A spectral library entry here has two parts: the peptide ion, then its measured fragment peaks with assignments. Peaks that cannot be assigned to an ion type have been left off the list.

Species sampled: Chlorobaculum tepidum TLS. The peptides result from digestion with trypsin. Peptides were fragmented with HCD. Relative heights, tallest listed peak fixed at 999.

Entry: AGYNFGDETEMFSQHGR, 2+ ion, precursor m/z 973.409
193.097  227 [internal-GY-CO] | 221.091  175 [internal-GY] | 232.140  307 [y_2] | 234.123  246 [internal-NF-CO] | 262.117  112 [internal-NF] | 278.113  368 [internal-YN] | 335.135  279 [internal-GYN] | 352.171  168 [y_3-NH3] |
369.199  371 [y_3] | 406.173  128 [b_4] | 497.257  168 [y_4] | 584.290  421 [y_5] | 731.358  462 [y_6] | 862.398  729 [y_7] | 991.440  273 [y_8] | 1092.488  631 [y_9] |
1221.529  375 [y_10] | 1336.555  356 [y_11] | 1393.577  999 [y_12] | 1540.651  399 [y_13] | 1541.649  442 [y_13 13C]
Confidence: 99%